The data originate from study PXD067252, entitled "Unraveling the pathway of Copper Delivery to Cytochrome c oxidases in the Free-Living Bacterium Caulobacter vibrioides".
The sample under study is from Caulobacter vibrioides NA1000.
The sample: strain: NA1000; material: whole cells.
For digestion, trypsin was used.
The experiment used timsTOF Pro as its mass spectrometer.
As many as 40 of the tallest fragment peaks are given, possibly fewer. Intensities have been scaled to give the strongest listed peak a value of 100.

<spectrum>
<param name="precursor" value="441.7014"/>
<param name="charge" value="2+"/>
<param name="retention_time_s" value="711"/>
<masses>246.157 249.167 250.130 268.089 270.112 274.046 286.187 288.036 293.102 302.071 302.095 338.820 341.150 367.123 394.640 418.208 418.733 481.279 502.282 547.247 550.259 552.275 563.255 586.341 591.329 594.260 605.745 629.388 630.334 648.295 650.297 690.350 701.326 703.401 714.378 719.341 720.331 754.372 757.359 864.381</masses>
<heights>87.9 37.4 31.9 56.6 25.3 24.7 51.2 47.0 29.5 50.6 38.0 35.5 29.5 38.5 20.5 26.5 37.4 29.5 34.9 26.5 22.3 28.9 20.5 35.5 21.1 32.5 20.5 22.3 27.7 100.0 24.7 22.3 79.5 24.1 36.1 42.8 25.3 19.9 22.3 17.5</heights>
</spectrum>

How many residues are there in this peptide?
A total of 8 residues.

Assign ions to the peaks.
246.157 (y2), 547.247 (y5), 648.295 (y6), 719.341 (y7), 701.326 (y7-H2O)

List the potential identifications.
YATGEDAR
Certainty: 0.99

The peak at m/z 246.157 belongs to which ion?
m/z 246.157 is labelled y2, which refers to the last 2 residues (AR), charge 1+.